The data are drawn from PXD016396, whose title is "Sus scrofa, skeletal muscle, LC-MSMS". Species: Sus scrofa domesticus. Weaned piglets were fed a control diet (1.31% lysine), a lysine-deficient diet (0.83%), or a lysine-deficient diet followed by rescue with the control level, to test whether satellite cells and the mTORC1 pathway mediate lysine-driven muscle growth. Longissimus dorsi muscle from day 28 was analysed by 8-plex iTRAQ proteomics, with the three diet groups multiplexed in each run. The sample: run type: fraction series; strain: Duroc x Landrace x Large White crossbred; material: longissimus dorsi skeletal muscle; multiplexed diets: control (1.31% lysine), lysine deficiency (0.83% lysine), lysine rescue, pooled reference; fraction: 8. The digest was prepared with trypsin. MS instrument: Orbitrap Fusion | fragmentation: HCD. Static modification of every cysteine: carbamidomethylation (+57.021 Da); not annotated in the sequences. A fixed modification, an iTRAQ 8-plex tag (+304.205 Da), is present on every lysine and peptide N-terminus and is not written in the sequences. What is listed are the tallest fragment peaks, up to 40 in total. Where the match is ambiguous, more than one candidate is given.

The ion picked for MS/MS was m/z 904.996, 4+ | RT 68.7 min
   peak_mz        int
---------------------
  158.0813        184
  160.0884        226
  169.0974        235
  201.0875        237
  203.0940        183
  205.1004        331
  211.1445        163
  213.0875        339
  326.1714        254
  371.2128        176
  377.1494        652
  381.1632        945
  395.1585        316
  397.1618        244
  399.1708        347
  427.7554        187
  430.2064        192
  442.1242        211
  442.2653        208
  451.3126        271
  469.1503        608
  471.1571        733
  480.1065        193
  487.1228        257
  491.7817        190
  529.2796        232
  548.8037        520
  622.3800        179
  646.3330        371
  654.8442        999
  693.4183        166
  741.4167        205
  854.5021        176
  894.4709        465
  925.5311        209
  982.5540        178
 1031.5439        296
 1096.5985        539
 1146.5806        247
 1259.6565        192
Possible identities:
  HIADLAGNPDLVLPVPAFNVIN[Deamidated]GGSHAGNK (prob. 0.90)
Calculated mass: 3615.9623 Da; Intensity explained: 54%; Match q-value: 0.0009; Precursor neutral mass: 3615.955 Da
Ion assignments: b10^2+ at 654.84, b8 at 1096.60, b8^2+ at 548.80, y15^2+ at 894.47, b10-NH3^2+ at 646.33, internal-PD at 213.09, y8 at 1031.54, y1 at 451.31, internal-PDL at 326.17, y9 at 1146.58, internal-PA at 169.10, b6 at 925.53, b1 at 442.27, b4 at 741.42, y10 at 1259.66, internal-PAFN at 430.21, b7^2+ at 491.78, b5^2+ at 427.76, y3 at 622.38, b7 at 982.55, b5 at 854.50, b4^2+ at 371.21, y4 at 693.42, internal-LP at 211.14